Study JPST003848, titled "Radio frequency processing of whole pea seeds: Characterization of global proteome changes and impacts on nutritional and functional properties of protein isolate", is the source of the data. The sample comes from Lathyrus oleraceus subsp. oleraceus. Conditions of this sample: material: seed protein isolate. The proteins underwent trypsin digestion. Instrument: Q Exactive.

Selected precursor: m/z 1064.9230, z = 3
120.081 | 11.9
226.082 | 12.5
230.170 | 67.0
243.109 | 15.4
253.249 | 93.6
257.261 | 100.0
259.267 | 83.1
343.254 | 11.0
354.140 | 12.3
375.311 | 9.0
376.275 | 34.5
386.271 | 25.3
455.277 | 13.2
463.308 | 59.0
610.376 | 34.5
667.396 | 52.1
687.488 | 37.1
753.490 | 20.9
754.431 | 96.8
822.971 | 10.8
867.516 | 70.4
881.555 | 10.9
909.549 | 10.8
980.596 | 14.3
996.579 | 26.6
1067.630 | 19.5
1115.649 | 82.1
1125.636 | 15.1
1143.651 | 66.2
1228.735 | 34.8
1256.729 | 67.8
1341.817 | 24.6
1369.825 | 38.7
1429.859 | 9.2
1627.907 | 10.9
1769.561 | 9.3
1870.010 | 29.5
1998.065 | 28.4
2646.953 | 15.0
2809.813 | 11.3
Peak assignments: 120.081 F immonium; 230.170 tag ion; 243.109 NQ internal; 376.275 y1; 386.271 b1; 455.277 b6 2+; 463.308 y2; 610.376 y3; 667.396 y4; 754.431 y5; 867.516 y6; 881.555 a6; 909.549 b6; 980.596 y7; 996.579 b7; 1067.630 y8; 1115.649 a8; 1125.636 b8-H2O; 1143.651 b8; 1228.735 a9; 1256.729 b9; 1341.817 a10; 1369.825 b10; 1627.907 b13; 1870.010 b15; 1998.065 b16
Match: [+229.1629]-RPGQIQSFLLSGNQNQQSILSGFSK[+229.1629]
Reliability: 0.50
Alternatives: [+229.1629]-RPGQLQSFLLSGNQNQQSILSGFSK[+229.1629] (confidence 0.50)
Neutral mass: 3191.747 Da